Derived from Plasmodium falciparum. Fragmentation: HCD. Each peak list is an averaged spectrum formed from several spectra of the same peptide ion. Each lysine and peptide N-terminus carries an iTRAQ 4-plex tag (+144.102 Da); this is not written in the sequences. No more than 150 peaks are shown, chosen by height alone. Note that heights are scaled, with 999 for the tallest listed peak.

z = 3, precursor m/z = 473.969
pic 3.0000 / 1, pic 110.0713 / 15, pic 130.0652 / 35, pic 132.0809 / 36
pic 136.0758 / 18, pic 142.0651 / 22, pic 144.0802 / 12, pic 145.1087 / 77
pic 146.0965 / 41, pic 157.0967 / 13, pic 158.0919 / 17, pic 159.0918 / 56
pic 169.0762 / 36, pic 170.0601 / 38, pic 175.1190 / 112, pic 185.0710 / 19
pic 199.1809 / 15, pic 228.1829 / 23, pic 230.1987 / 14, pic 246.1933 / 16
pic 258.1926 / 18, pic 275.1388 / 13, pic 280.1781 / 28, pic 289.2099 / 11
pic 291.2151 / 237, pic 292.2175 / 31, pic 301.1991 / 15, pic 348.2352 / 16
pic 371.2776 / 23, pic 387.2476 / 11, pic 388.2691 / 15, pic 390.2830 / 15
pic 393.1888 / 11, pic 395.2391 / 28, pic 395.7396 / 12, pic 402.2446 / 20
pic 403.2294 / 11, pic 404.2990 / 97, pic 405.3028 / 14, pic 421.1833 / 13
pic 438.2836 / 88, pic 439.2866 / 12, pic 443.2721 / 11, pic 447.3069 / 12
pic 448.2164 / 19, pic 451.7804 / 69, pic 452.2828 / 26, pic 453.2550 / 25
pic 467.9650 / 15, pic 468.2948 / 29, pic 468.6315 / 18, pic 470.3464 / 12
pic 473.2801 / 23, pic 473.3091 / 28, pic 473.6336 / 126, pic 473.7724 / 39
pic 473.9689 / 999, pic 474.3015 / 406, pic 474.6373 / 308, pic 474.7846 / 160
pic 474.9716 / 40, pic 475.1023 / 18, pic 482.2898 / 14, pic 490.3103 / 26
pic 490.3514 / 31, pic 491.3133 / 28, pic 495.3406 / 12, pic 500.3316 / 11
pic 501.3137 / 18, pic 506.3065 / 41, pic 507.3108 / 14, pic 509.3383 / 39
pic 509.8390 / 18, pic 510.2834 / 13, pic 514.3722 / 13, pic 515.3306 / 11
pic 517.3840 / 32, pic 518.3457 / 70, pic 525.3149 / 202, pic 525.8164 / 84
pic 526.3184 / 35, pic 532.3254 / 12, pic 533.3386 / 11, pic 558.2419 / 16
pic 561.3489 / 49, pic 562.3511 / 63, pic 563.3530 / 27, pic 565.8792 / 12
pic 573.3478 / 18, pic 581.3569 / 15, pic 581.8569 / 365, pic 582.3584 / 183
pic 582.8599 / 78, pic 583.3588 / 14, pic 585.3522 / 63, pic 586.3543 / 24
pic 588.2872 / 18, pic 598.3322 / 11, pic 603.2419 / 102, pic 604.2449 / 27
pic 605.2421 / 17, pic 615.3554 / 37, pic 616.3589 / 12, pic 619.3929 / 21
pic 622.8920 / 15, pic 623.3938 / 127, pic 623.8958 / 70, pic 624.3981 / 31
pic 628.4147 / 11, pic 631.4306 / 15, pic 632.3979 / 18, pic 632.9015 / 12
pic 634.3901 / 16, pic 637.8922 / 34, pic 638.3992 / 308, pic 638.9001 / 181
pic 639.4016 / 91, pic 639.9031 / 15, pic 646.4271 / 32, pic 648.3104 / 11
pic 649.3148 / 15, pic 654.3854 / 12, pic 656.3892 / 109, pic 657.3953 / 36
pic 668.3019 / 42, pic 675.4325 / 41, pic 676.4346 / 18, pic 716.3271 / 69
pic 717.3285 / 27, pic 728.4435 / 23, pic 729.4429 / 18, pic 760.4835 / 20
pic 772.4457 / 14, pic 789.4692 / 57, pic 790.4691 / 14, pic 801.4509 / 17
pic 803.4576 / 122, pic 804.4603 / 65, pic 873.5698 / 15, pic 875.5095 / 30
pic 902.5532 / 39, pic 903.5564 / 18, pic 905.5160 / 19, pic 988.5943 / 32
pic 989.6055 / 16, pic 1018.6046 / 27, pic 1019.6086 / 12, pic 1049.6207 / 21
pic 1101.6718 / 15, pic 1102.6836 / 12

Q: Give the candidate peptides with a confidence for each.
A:
#1 ILFINKLDR - firm

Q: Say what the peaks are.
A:
473.9689 → p^3+
474.3015 → p^3+ M+1
581.8569 → y8^2+
474.6373 → p^3+ M+2
525.3149 → y7^2+
582.3584 → y8^2+ M+1
623.3938 → b8^2+
175.1190 → y1
525.8164 → y7^2+ M+1
582.8599 → y8^2+ M+2
145.1087 → cleaved tag
518.3457 → b3
623.8958 → b8^2+ M+1
451.7804 → y6^2+
789.4692 → y5
675.4325 → y4
474.9716 → p^3+ M+3
902.5532 → y6
509.3383 → b6^2+
615.3554 → int(NKLD)
526.3184 → y7^2+ M+2
490.3514 → a3
624.3981 → b8^2+ M+2
468.2948 → p-NH3^3+
395.2391 → y5^2+
452.2828 → y6^2+ M+1
728.4435 → b5-NH3
371.2776 → b2
1049.6207 → y7
729.4429 → b5-NH3 M+1
258.1926 → b1
509.8390 → b6^2+ M+1
903.5564 → y6 M+1
676.4346 → y4 M+1
501.3137 → int(KLD)
468.6315 → p-NH3^3+ M+1
573.3478 → y8-NH3^2+
158.0919 → y1-NH3
467.9650 → p-H2O^3+
631.4306 → b4
772.4457 → y5-NH3
790.4691 → y5 M+1
583.3588 → y8^2+ M+3
230.1987 → a1
565.8792 → b7^2+
395.7396 → y5^2+ M+1
616.3589 → int(NKLD) M+1
403.2294 → y3
500.3316 → b3-H2O
443.2721 → y6-NH3^2+

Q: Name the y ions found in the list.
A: y1, y3, y4, y5, y6, y7 and y8.

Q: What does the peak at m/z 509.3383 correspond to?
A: For m/z 509.3383, the assignment is b6^2+: the first 6 residues (ILFINK), charge 2+.

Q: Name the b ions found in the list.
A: b1, b2, b3, b4, b6, b7 and b8.